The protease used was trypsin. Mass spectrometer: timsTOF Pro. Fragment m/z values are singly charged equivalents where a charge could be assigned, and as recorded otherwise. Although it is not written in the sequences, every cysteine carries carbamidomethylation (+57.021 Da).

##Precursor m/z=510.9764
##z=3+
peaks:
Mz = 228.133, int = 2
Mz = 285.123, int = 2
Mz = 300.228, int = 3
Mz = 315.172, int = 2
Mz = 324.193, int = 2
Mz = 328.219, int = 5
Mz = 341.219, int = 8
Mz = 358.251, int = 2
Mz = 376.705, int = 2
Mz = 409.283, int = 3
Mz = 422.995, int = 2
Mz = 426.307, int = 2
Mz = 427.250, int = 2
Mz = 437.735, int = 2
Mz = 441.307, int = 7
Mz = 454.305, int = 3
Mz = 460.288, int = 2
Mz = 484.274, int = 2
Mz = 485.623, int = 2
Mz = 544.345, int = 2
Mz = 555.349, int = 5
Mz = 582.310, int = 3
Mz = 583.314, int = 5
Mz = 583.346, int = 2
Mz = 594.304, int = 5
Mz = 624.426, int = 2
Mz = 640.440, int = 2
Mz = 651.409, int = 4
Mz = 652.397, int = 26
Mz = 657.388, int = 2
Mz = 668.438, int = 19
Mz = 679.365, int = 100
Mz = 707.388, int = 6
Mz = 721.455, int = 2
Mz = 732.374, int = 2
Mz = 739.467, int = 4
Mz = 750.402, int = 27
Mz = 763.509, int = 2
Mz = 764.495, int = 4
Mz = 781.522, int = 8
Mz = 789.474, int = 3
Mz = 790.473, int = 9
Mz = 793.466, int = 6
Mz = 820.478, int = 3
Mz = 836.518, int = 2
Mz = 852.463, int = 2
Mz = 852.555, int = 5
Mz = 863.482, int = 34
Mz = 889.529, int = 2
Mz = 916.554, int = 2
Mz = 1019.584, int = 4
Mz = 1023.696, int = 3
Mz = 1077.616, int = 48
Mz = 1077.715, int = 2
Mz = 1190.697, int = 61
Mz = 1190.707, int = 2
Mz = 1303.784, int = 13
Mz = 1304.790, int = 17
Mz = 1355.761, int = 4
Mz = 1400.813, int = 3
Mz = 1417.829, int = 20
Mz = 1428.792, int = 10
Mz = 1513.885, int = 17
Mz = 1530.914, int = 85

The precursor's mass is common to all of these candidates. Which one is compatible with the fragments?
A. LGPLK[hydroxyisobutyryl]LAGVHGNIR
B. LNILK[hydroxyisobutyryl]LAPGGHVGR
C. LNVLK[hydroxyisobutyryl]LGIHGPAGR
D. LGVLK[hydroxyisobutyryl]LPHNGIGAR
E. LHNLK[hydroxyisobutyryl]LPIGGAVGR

Answer: B
Looking at matched b and y ions, we get 3 for A, 15 for B, 6 for C, 1 for D and 1 for E.

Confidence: 90%
Fragment annotation:
mz,ion
228.133,b2
324.193,b3-17
341.219,b3
426.307,a4
441.307,int ILK[hydroxyisobutyryl]
454.305,b4
555.349,int NILK[hydroxyisobutyryl]
582.310,y6
640.440,a5
651.409,b5-17
652.397,y12(2+)
668.438,b5
679.365,y7
750.402,y8
763.509,b6-18
764.495,b6-17
781.522,b6
852.555,b7
863.482,y9
1077.616,y10
1190.697,y11
1303.784,y12
1304.790,y12 M+1
1400.813,y13-17
1417.829,y13
1530.914,precursor